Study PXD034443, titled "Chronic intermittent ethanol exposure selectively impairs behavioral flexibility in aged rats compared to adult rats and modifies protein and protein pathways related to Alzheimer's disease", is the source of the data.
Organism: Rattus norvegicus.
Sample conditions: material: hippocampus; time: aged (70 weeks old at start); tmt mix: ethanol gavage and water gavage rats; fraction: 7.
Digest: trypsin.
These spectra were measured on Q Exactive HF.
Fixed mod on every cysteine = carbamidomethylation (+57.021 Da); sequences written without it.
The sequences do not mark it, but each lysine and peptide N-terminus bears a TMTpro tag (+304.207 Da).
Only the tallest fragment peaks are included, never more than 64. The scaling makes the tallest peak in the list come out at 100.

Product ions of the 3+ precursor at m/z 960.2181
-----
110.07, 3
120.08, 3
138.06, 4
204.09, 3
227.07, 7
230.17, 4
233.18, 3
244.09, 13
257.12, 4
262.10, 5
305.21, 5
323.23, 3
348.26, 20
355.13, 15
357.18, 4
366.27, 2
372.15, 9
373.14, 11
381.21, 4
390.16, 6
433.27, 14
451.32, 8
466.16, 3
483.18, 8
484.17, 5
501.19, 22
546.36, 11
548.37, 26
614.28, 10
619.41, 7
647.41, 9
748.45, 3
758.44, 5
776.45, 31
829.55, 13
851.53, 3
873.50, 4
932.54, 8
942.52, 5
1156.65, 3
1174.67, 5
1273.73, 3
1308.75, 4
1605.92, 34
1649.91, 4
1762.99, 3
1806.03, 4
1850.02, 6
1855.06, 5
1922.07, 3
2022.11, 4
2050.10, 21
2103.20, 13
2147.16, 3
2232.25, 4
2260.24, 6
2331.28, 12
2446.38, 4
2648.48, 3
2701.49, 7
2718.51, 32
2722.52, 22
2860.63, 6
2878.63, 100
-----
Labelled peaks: none
Plausible peptides: unassigned